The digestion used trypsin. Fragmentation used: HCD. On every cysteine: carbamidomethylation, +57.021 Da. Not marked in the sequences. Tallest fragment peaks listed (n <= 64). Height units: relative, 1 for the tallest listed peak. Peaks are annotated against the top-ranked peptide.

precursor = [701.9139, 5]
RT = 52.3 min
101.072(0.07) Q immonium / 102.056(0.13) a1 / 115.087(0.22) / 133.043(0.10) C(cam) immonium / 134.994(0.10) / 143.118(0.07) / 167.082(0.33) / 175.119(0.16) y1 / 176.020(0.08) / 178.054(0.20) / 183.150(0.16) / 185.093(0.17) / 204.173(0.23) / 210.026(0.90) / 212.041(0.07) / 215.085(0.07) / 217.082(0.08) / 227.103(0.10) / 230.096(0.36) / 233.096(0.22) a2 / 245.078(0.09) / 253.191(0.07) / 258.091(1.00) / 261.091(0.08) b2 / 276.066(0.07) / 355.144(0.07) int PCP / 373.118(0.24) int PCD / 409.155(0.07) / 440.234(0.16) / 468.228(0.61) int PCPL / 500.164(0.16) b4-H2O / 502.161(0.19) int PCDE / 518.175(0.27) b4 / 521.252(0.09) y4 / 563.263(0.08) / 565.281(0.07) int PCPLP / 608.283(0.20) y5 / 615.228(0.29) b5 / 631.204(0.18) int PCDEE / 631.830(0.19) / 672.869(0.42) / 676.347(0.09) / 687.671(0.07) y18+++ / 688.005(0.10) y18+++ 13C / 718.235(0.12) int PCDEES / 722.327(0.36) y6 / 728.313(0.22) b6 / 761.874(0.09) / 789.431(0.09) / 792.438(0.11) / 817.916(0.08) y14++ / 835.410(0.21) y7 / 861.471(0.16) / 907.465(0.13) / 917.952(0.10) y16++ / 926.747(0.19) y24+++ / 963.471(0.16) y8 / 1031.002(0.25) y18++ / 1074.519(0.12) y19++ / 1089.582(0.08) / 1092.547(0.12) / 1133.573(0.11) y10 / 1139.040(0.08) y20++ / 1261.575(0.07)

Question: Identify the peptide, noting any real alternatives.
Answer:
  EMPCPLPCDEESPEAELHNHGIQINSCSVR - 0.99

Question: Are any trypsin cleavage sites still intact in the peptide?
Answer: None.